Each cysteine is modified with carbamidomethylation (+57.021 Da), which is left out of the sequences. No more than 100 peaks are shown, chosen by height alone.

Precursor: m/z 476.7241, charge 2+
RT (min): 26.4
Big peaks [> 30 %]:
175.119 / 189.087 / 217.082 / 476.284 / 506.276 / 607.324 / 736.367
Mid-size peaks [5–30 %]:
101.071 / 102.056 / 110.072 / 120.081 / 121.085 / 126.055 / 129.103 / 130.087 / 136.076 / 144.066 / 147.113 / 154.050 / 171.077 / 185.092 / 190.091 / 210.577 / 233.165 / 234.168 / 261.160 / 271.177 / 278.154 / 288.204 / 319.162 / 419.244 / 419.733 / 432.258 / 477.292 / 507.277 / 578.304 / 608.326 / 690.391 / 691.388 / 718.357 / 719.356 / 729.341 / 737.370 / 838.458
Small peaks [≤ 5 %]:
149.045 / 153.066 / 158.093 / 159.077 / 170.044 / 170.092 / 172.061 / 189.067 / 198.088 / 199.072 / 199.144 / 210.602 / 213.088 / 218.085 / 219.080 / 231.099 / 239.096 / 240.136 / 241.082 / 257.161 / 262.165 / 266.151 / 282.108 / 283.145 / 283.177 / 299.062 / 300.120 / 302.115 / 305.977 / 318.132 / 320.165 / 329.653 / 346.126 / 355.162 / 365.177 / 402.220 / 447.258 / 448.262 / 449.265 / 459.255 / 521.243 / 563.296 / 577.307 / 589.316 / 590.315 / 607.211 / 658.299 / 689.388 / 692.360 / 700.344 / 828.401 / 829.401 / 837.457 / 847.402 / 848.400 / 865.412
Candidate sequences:
1) SEETSMLR - confident
PTMs: none; Cleavages seen: 7 of 7; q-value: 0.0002
Annotated peaks: 102.056 imm E; 158.093 y1-NH3; 175.119 y1; 189.087 a2; 190.091 a2+i; 199.072 b2-H2O; 213.088 int. ET-H2O; 217.082 b2; 218.085 b2+i; 219.080 int. SM; 231.099 int. ET; 271.177 y2-NH3; 288.204 y2; 318.132 a3; 346.126 b3; 402.220 y3-NH3; 419.244 y3; 506.276 y4; 507.277 y4+i; 589.316 y5-H2O; 607.324 y5; 608.326 y5+i; 718.357 y6-H2O; 719.356 y6-H2O+i; 736.367 y6; 737.370 y6+i; 847.402 y7-H2O; 848.400 y7-H2O+i; 865.412 y7

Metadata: The sample was taken from Clostridioides difficile 630. Conditions of this sample: strain: 630; material: spores; extract: total spore proteins, urea 8 M. Proteolysis: trypsin. Acquisition: HCD on Q Exactive HF.